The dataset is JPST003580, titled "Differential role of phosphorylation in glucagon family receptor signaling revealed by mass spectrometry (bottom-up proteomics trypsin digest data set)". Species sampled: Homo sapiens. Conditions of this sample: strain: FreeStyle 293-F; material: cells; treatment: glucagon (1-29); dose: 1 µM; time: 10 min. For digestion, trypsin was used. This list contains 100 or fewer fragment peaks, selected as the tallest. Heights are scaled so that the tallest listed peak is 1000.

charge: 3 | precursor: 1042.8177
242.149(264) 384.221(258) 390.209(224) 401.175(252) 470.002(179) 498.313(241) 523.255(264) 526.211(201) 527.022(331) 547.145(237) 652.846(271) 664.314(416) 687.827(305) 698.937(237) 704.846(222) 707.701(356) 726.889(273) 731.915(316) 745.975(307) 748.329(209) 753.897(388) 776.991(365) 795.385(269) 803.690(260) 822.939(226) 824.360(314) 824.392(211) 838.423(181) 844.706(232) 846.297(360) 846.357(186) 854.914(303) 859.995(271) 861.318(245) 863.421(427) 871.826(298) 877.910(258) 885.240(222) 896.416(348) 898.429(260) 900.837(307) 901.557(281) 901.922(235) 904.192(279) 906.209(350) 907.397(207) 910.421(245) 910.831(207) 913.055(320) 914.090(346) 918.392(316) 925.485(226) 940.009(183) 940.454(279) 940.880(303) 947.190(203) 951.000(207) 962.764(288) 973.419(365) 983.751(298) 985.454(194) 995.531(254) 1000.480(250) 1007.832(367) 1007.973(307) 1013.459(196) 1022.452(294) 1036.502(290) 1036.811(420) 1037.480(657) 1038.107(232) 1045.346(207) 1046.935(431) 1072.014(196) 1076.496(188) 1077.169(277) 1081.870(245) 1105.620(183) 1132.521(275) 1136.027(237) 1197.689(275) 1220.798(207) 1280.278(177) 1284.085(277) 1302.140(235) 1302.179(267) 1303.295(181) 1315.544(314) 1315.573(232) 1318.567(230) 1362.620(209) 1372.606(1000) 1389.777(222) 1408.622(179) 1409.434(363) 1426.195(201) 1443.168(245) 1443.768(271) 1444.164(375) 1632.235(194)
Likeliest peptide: LQAALDDEEAGGRPAMEPGNGSLDLGGDSAGR
Confidence: 60%
Other possibilities: none of these, 40%
Neutral mass: 3125.431 Da
Peak annotations: 390.209: y(4), 1136.027: y(24)^2+, 1315.573: y(27)^2+ +DDE, 1443.168: y(30)^2+ +AAL, 242.149: b(2) +LQ, 384.221: b(4) +AA, 985.454: b(9), 877.910: b(17)^2+, 1036.811: parent-18^3+